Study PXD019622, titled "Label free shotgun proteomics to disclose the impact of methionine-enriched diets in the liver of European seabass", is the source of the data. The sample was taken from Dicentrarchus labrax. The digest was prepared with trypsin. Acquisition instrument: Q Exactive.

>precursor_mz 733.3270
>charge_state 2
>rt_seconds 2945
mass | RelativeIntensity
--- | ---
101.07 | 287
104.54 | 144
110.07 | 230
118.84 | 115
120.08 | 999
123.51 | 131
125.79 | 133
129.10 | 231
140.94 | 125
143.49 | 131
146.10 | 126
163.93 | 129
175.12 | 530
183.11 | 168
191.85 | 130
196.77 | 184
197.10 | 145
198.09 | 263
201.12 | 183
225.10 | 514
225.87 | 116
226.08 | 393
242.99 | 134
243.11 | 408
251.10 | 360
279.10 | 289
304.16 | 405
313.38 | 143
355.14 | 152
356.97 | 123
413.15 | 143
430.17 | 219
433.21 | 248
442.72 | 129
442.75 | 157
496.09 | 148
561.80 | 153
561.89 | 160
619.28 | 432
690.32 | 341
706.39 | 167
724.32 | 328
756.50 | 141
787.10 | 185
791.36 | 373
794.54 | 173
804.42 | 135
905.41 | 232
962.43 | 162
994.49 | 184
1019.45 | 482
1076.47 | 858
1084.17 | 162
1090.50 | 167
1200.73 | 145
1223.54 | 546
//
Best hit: QNFGGGNTAWEER
Reliability: very high
Lower-ranked matches: none
PTMs: none
Precursor error: +0.8 ppm
Bonds covered: 11 of 12
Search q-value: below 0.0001
Organism: Dicentrarchus labrax
Precursor neutral mass: 1464.639 Da
Order not fixed by the main ion series: Q1-N2
What each peak is:
y1	175.12
y2	304.16
y3	433.21
y4	619.28
y5	690.32
y6	791.36
y7	905.41
y8	962.43
y9	1019.45
y10	1076.47
y11	1223.54
b2	243.11
b2-H2O	225.10
b2-NH3	226.08
b4-NH3	430.17
a1	101.07
precursor-H2O^2	724.32
immonium F	120.08